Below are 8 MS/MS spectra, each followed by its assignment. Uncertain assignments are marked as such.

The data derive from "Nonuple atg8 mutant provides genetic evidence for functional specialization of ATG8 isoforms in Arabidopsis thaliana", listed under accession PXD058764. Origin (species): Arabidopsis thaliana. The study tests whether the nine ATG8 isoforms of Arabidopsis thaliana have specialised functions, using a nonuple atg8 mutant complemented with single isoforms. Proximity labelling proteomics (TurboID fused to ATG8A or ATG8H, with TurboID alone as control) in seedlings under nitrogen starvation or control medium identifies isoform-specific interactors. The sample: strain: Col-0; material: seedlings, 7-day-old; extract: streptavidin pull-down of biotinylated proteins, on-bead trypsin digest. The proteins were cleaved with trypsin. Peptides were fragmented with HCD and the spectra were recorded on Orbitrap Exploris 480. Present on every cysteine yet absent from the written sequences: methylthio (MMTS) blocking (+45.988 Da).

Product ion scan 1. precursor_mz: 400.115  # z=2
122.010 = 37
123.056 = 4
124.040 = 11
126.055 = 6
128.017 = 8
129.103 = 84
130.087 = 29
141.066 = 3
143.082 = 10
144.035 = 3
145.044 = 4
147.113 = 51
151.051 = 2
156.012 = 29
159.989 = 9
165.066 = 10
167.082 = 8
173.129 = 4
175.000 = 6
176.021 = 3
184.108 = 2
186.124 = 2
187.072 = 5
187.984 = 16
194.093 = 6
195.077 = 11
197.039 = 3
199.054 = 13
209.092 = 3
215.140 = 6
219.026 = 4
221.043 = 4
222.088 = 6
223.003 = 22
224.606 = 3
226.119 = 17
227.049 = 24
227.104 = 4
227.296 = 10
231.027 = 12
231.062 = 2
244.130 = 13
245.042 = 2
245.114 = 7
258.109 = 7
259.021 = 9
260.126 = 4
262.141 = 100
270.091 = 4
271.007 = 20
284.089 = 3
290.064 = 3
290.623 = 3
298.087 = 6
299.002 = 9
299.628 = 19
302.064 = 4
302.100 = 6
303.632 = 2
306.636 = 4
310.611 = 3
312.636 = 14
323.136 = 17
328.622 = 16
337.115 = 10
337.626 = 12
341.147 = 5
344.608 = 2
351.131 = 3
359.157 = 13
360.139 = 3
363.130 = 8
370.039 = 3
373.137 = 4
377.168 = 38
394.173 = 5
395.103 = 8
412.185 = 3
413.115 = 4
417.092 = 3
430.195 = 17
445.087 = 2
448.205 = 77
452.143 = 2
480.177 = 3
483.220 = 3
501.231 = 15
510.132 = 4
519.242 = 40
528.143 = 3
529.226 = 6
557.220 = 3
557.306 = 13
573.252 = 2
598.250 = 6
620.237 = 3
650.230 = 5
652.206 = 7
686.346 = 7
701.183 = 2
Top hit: unassigned

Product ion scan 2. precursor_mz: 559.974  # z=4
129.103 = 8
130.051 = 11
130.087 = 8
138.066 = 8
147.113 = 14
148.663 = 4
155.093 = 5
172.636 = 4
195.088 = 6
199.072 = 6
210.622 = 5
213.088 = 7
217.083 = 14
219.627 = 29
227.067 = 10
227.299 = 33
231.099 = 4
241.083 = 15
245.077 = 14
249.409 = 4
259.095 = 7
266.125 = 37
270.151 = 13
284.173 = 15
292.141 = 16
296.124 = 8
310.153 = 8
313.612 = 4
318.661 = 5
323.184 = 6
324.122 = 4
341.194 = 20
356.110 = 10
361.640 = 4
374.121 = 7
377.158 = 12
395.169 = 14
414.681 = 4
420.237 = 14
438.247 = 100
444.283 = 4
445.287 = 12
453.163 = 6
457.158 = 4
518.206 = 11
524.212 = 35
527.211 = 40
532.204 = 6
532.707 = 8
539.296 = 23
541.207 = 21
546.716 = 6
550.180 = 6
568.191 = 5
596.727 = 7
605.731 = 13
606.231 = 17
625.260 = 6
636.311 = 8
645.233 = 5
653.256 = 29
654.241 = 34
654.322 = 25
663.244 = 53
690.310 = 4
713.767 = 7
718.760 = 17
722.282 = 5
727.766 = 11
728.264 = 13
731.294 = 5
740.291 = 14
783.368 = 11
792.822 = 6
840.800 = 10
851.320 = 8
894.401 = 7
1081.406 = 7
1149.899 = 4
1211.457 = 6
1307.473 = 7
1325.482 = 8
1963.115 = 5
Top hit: HQEEESET[-18.0106]EEDEEDTPGHK
ID confidence: 0.35
Competing matches: HQEEESE[-18.0106]TEEDEEDTPGHK (0.25); HQEEESETE[-18.0106]EDEEDTPGHK (0.15); HQEEES[-18.0106]ETEEDEEDTPGHK (0.05); other (0.20)
The peaks do not settle the modification site.
What each peak is for the first candidate: 129.103: y1-H2O; 130.087: y1-NH3; 147.113: y1; 195.088: internal-GH; 199.072: internal-ES-H2O; 213.088: internal-ET[-18.0106]; 217.083: internal-ES; 219.627: y4^2; 227.067: internal-ED-H2O; 231.099: internal-EE-CO; 241.083: internal-EE-H2O; 245.077: internal-ED; 259.095: internal-EE; 266.125: b2; 270.151: y5^2; 284.173: y2; 292.141: internal-PGH; 318.661: y6-H2O^2; 323.184: y3-H2O; 341.194: y3; 356.110: internal-EED-H2O; 361.640: b6-H2O^2; 374.121: internal-EED; 377.158: b3-H2O; 395.169: b3; 420.237: y4-H2O; 438.247: y4; 457.158: internal-T[-18.0106]EED; 524.212: b4; 532.204: b9-H2O^2; 539.296: y5; 541.207: b9^2; 596.727: b10-H2O^2; 605.731: b10^2; 606.231: b10^2 isotope; 625.260: a5; 636.311: y6-H2O; 653.256: b5; 654.241: b11-H2O^2; 654.322: y6; 663.244: b11^2; 718.760: b12-H2O^2; 722.282: b6-H2O; 727.766: b12^2; 728.264: b12^2 isotope; 740.291: b6; 783.368: y7; 792.822: y14^2; 840.800: b14-H2O^2; 851.320: b7-H2O; 894.401: y8-H2O; 1081.406: b9; 1307.473: b11-H2O; 1325.482: b11

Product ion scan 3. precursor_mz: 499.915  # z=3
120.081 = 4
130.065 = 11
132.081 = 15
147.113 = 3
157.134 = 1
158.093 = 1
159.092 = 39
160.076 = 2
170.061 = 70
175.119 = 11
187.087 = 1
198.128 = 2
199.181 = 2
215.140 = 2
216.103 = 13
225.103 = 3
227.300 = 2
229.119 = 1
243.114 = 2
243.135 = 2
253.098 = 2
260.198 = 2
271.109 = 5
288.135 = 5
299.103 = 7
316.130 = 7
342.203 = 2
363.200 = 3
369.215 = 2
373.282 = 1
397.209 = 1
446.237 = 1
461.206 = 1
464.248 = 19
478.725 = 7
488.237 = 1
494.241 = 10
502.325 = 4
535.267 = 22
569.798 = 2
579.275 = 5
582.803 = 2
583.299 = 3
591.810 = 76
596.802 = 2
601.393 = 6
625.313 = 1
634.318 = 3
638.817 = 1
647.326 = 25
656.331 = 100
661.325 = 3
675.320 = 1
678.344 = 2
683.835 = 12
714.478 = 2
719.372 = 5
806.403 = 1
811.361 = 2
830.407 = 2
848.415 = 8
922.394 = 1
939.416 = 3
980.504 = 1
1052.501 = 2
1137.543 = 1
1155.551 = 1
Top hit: no peptide assigned

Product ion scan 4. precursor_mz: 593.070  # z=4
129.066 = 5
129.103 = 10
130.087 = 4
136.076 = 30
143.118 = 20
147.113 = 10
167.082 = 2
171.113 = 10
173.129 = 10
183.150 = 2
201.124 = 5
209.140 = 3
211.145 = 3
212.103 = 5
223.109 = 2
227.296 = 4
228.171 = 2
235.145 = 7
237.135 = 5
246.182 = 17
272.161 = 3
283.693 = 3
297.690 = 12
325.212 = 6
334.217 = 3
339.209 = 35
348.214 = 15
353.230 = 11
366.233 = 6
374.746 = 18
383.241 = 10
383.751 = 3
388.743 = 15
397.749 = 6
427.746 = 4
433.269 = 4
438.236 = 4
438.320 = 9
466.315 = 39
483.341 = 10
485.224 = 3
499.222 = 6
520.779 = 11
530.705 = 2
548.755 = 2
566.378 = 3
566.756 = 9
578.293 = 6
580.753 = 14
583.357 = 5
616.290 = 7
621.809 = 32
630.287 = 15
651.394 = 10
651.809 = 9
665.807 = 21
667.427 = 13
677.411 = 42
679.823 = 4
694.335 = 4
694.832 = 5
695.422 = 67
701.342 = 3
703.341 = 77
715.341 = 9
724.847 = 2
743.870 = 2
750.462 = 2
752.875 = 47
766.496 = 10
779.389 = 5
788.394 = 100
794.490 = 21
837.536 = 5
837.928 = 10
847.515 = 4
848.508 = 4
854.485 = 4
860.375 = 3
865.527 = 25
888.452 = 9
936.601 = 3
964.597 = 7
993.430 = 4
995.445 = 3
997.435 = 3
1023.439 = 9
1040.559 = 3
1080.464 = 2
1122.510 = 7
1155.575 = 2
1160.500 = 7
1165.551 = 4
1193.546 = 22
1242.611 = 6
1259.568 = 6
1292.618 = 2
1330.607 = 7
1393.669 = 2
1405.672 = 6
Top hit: [+26.0157]-RLGIQTVAVYSDADRDSLHVK
ID confidence: 0.80
Competing matches: other (0.20)
What each peak is: 129.103: y1-H2O; 130.087: y1-NH3; 136.076: immonium Y; 143.118: internal-LG-CO; 147.113: y1; 171.113: internal-LG; 173.129: internal-TV-CO; 201.124: internal-TV; 209.140: internal-HV-CO; 228.171: y2-H2O; 237.135: internal-HV; 246.182: y2; 272.161: internal-TVA; 297.690: b5^2; 339.209: b6-H2O^2; 348.214: b6^2; 353.230: b3; 383.241: y3; 388.743: b7-H2O^2; 397.749: b7^2; 427.746: y7^2; 433.269: b8^2; 438.320: a4; 466.315: b4; 520.779: y9^2; 578.293: y10^2; 583.357: y5; 621.809: y11^2; 667.427: a6; 677.411: b6-H2O; 694.335: y12-H2O^2; 694.832: y12-NH3^2; 695.422: b6; 703.341: y12^2; 743.870: y13-H2O^2; 752.875: y13^2; 766.496: a7; 779.389: y14-H2O^2; 788.394: y14^2; 794.490: b7; 837.536: a8; 837.928: y15^2; 847.515: b8-H2O; 848.508: b8-NH3; 854.485: y7; 865.527: b8; 888.452: y16^2; 936.601: a9; 964.597: b9; 1040.559: y9; 1155.575: y10; 1242.611: y11; 1405.672: y12

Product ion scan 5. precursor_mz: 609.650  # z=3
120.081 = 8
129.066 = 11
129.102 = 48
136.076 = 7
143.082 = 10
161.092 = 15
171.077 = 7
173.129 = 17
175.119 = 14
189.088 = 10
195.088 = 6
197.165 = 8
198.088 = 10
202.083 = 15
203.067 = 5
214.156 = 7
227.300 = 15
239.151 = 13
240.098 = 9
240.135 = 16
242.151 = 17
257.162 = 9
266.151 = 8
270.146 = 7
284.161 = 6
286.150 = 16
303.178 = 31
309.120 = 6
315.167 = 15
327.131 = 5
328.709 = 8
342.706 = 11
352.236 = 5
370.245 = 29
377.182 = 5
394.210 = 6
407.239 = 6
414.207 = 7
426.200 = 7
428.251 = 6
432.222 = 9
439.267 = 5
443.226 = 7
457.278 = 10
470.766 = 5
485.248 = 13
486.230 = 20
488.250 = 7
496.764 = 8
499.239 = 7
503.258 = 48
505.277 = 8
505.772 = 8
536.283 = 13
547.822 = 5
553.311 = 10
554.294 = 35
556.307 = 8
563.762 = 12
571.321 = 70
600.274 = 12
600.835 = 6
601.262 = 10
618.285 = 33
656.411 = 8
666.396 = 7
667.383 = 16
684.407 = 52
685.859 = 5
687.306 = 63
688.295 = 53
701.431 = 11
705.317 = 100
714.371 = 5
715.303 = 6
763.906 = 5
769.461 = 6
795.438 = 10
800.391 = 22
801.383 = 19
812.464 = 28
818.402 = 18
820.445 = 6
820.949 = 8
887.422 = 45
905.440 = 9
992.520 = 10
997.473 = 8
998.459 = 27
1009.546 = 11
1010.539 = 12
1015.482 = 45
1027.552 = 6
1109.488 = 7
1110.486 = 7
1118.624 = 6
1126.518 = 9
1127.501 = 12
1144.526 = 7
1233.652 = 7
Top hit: KQISNLQQS[-18.0106]ISDAEQR
ID confidence: 0.85
Competing matches: other (0.15)
What each peak is: 175.119: y1; 198.088: internal-QS[-18.0106]; 202.083: internal-SN; 203.067: internal-SD; 214.156: internal-QI-CO; 239.151: b2-H2O; 240.135: b2-NH3; 242.151: internal-QI; 257.162: b2; 270.146: internal-S[-18.0106]IS; 286.150: y2-NH3; 303.178: y2; 315.167: internal-ISN; 342.706: b6^2; 352.236: b3-H2O; 370.245: b3; 414.207: y3-H2O; 428.251: internal-ISNL; 432.222: y3; 439.267: b4-H2O; 443.226: internal-QISN; 457.278: b4; 470.766: b8^2; 485.248: y4-H2O; 486.230: y4-NH3; 496.764: b9-NH3^2; 499.239: y9-H2O^2; 503.258: y4; 505.277: b9^2; 553.311: b5-H2O; 554.294: b5-NH3; 563.762: y10-NH3^2; 571.321: b5; 600.274: y5-H2O; 601.262: y5-NH3; 618.285: y5; 656.411: a6; 666.396: b6-H2O; 667.383: b6-NH3; 684.407: b6; 687.306: y6-H2O; 688.295: y6-NH3; 705.317: y6; 795.438: b7-NH3; 800.391: y7-H2O; 801.383: y7-NH3; 812.464: b7; 818.402: y7; 887.422: y8; 992.520: b9-NH3; 997.473: y9-H2O; 998.459: y9-NH3; 1009.546: b9; 1015.482: y9; 1126.518: y10-NH3

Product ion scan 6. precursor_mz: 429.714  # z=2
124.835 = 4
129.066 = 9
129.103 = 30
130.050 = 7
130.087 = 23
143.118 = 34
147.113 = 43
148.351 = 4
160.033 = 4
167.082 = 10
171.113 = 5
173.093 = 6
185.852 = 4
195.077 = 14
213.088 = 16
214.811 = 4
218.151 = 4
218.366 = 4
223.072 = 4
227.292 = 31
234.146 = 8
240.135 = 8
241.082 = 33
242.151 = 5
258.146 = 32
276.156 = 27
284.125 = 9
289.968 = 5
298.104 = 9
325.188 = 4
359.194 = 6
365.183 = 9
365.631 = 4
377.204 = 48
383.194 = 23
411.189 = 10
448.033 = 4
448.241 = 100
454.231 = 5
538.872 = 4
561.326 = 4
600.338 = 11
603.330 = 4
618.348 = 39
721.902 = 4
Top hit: EE[-18.0106]GLATEK
ID confidence: 0.45
Competing matches: E[-18.0106]EGLATEK (0.45)
The peaks do not settle the modification site.
What each peak is for the first candidate: 129.103: y1-H2O; 130.087: y1-NH3; 143.118: internal-GL-CO; 147.113: y1; 171.113: internal-GL; 173.093: internal-AT; 213.088: a2; 223.072: b2-H2O; 241.082: b2; 242.151: internal-GLA; 258.146: y2-H2O; 276.156: y2; 298.104: b3; 359.194: y3-H2O; 377.204: y3; 383.194: a4; 411.189: b4; 448.241: y4; 561.326: y5; 600.338: y6-H2O; 618.348: y6

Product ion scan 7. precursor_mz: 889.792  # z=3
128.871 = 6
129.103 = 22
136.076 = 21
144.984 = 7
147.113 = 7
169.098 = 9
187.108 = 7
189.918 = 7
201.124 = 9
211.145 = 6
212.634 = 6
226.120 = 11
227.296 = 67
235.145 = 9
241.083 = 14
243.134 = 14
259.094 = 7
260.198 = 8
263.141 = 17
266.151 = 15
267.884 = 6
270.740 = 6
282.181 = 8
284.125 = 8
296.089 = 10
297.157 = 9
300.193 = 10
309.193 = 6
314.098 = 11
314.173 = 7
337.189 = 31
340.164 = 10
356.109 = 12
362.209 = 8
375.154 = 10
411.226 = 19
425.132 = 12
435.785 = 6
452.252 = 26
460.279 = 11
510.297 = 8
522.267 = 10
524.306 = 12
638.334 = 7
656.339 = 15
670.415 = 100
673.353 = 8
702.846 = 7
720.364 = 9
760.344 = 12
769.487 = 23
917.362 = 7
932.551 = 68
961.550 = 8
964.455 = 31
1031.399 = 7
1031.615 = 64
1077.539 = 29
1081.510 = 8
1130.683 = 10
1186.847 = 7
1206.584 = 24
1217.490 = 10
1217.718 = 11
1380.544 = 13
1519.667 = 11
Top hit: KLGNSSS[+79.9663]PLLEEDSVVYVPIAEIK
ID confidence: 0.60
Competing matches: KLGNSS[+79.9663]SPLLEEDSVVYVPIAEIK (0.20); KLGNS[+79.9663]SSPLLEEDSVVYVPIAEIK (0.20)
The peaks do not settle the modification site.
What each peak is for the first candidate: 129.103: y1-H2O; 136.076: immonium Y; 147.113: y1; 169.098: internal-SV-H2O; 187.108: internal-SV; 211.145: internal-PL; 235.145: internal-VY-CO; 241.083: internal-EE-H2O; 243.134: internal-LE; 259.094: internal-EE; 260.198: y2; 263.141: internal-VY; 282.181: b3-NH3; 314.173: internal-IAE; 362.209: internal-VVY; 411.226: internal-PIAE; 460.279: y4; 524.306: internal-PIAEI; 656.339: b7-H3PO4; 670.415: y6; 720.364: b14-H3PO4^2; 760.344: b14-H2O^2; 769.487: y7; 932.551: y8; 964.455: b9; 1031.615: y9; 1077.539: b10; 1130.683: y10; 1206.584: b11; 1217.718: y11; 1519.667: b14-H2O

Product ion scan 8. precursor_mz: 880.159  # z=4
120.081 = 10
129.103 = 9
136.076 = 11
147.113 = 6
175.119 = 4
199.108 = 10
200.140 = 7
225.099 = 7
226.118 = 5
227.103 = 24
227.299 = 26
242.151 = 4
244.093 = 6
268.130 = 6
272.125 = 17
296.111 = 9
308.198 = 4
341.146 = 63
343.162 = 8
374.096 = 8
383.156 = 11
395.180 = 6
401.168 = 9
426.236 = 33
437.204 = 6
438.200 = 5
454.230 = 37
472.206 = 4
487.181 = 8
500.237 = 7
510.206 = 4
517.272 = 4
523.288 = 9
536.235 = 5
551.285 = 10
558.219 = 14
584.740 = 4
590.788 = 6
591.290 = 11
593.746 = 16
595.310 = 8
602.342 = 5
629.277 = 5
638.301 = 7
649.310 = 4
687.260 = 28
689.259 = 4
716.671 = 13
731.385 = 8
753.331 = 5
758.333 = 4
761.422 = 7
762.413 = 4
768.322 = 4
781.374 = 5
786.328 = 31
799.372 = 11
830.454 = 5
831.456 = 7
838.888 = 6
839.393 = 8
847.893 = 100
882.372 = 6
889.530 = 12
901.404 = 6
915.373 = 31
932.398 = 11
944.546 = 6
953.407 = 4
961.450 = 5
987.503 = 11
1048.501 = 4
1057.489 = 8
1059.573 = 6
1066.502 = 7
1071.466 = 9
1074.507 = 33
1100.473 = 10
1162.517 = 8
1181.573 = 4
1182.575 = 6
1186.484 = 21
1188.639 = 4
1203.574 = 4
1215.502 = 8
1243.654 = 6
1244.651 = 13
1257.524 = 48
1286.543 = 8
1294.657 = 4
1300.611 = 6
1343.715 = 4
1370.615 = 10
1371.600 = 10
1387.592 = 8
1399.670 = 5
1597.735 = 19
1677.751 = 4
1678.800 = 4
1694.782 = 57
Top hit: SHCIAEVEK[+27.9949]DAIPENLPPLTADFAEDKDVCK
ID confidence: 0.90
What each peak is: 120.081: immonium F; 129.103: y1-H2O; 147.113: y1; 199.108: internal-PE-CO; 225.099: b2; 227.103: internal-PE; 244.093: b4^2; 272.125: internal-K[+27.9949]D; 296.111: y2; 308.198: internal-LPP; 341.146: internal-PEN; 343.162: internal-K[+27.9949]DA; 374.096: b3; 383.156: internal-EK[+27.9949]D-H2O; 395.180: y3; 401.168: internal-EK[+27.9949]D; 454.230: internal-IPEN; 472.206: internal-EK[+27.9949]DA; 487.181: b4; 500.237: internal-VEK[+27.9949]D; 510.206: y4; 536.235: b9^2; 551.285: internal-PENLP; 558.219: b5; 584.740: b10-H2O^2; 593.746: b10^2; 595.310: internal-PPLTAD; 638.301: y5; 687.260: b6; 716.671: y19^3; 753.331: y6; 758.333: a7; 768.322: b7-H2O; 786.328: b7; 799.372: y14^2; 838.888: y15-H2O^2; 839.393: y15-H2O^2 isotope; 847.893: y15^2; 882.372: y7; 915.373: b8; 953.407: y8; 961.450: y17^2; 1071.466: b9; 1074.507: y19^2; 1100.473: y9; 1186.484: b10; 1215.502: y10; 1257.524: b11; 1286.543: y11; 1370.615: b12; 1387.592: y12; 1597.735: y14; 1677.751: y15-NH3; 1694.782: y15